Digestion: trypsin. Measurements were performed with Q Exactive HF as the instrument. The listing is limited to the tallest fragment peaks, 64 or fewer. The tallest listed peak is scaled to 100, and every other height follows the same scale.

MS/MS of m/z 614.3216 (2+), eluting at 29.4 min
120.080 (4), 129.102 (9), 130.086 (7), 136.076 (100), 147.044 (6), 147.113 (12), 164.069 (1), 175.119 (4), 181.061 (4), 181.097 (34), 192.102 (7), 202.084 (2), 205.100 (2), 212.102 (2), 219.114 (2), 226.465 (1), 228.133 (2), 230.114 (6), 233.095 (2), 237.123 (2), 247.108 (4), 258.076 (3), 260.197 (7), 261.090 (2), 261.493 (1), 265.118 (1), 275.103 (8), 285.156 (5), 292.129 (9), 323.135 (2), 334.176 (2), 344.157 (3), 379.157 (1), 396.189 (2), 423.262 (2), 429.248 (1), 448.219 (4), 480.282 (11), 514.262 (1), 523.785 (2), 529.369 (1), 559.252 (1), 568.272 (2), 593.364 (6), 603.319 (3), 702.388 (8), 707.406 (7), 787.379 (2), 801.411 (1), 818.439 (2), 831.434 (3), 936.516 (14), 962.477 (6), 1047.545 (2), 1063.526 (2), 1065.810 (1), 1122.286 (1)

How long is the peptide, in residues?
The peptide has 10 residues.

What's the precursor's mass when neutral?
1226.629 Da, from (m/z − 1.00728) × 2.

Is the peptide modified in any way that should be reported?
None to report.

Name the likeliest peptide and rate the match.
* YQTQNLGYIK (secure)

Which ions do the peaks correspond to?
y1-H2O at 129.102, y1-NH3 at 130.086, immonium Y at 136.076, y1 at 147.113, internal QT-H2O at 212.102, internal NL at 228.133, internal QT at 230.114, y2 at 260.197, b2-NH3 at 275.103, internal NLG at 285.156, b2 at 292.129, internal LGY at 334.176, internal TQN at 344.157, y3 at 423.262, internal NLGY at 448.219, y4 at 480.282, y9-H2O(2+) at 523.785, y5 at 593.364, y6 at 707.406, b7-H2O at 787.379, y7-NH3 at 818.439, y8 at 936.516, y9-NH3 at 1047.545, b9-H2O at 1063.526

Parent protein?
HotDog ACOT-type domain-containing protein (PF3D7_0217900, O96259), residues 326 to 335.